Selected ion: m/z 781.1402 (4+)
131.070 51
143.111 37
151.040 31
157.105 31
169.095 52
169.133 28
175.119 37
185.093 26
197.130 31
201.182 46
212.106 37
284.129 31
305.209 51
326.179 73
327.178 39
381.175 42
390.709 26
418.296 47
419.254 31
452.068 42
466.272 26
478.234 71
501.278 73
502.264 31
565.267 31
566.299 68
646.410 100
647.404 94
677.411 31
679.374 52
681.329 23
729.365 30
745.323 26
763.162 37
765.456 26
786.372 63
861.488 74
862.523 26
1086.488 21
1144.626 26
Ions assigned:
175.12,y1+ +R
501.28,y4+ +PQT
729.37,y6+ +PM
1086.49,y10+
419.25,b1+ +[iTRAQ8plex]-N
566.30,b2+ +M[Oxidation]
679.37,b3+ +I
ID: [iTRAQ8plex]-NM[Oxidation]ITGTAPLDGC[Methylthio]ILVVAANDGPMPQTR [0.90]
Modified residues: an iTRAQ 8-plex tag on the N-terminus, oxidation on M2 and methylthio (MMTS) blocking on C12
Molecular formula: C124[13C]7H221N36[15N]O42S4
Monoisotopic mass: 3120.5383 Da
Mass error: -2.1 ppm
Explained intensity: 18%
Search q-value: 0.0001
Taxon: Homo sapiens
Measured neutral mass: 3120.532 Da

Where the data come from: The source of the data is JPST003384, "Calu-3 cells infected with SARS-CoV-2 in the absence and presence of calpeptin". The sample comes from Homo sapiens. The sample: strain: Calu-3; material: cells. Proteins were proteolysed with trypsin. Instrument: TripleTOF 5600.